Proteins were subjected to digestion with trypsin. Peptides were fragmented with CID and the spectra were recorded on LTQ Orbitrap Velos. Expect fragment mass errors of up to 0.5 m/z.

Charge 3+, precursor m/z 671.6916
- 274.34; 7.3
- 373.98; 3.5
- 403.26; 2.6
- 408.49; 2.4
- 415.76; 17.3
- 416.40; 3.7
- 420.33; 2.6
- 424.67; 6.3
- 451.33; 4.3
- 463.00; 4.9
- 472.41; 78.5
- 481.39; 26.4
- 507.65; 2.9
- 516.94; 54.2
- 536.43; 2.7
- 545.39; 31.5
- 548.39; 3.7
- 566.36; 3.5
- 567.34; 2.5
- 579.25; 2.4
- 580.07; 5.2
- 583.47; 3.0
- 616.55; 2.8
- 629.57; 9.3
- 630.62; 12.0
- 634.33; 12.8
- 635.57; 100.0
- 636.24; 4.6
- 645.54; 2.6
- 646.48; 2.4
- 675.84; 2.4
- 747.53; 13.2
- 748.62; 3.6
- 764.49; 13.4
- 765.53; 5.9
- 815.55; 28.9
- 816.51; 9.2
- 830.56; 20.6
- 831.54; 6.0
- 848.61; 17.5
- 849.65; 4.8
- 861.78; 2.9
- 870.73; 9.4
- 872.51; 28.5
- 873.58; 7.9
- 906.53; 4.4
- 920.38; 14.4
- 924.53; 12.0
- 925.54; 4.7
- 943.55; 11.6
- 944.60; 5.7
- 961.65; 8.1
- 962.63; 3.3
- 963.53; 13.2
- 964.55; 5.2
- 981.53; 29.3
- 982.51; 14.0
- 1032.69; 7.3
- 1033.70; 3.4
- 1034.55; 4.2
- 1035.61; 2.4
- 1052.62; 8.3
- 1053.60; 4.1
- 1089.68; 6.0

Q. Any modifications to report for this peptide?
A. Yes. To be listed: an iTRAQ 8-plex tag on the N-terminus and carbamidomethylation on C9.

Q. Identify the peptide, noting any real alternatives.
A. (itraq8)-DTLLTLAGC(cam)TPYEVR (0.99)

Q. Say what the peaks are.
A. 516.94 is b_7^2+ | 545.39 is b_8^2+ | 981.53 is y_8 | 481.39 is b_6^2+ | 830.56 is b_5-H2O | 848.61 is b_5 | 920.38 is b_14^2+ | 982.51 is y_8 M+1 | 764.49 is y_6 | 747.53 is b_4 | 963.53 is y_8-H2O | 924.53 is y_7 | 870.73 is b_13^2+ | 1052.62 is y_9 | 961.65 is b_6 | 274.34 is y_2 | 1032.69 is b_7 | 1089.68 is b_8 | 831.54 is b_5-H2O M+1 | 765.53 is y_6 M+1 | 463.00 is y_7^2+ | 849.65 is b_5 M+1 | 925.54 is y_7 M+1 | 906.53 is y_7-H2O | 1034.55 is y_9-H2O | 1053.60 is y_9 M+1 | 548.39 is y_4-H2O | 748.62 is b_4 M+1 | 566.36 is y_4 | 1033.70 is b_7 M+1 | 962.63 is b_6 M+1 | 583.47 is y_10^2+ | 536.43 is b_8-H2O^2+ | 420.33 is b_1 | 403.26 is y_3 | 1035.61 is y_9-H2O M+1

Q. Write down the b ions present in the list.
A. b1, b4, b5, b6, b7, b8, b13 and b14.